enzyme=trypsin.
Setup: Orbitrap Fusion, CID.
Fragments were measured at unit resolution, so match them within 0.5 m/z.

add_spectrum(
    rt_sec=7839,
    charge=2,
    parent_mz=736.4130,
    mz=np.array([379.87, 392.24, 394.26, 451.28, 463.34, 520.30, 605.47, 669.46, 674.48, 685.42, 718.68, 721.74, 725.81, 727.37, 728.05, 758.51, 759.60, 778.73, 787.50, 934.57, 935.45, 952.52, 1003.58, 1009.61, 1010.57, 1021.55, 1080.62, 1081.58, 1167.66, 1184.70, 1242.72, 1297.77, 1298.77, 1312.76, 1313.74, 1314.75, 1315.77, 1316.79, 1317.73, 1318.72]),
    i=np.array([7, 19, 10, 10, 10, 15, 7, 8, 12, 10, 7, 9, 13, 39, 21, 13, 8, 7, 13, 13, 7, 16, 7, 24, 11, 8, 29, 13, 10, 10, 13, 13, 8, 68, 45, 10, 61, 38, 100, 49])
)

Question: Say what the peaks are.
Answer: 392.24: b1; 451.28: y3; 463.34: b2; 520.30: b3; 674.48: b5; 685.42: y5; 727.37: p-H2O^2; 787.50: b6; 934.57: b7; 952.52: y8; 1003.58: b8-H2O; 1009.61: y9; 1010.57: y9+i; 1021.55: b8; 1080.62: y10; 1081.58: y10+i; 1184.70: b9; 1297.77: b10; 1298.77: b10+i

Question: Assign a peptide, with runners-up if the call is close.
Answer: (tmtpro)-SAGPGLFSYIR
P(correct): 99%

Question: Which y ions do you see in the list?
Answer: y3, y5, y8, y9 and y10.

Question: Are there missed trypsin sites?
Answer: None.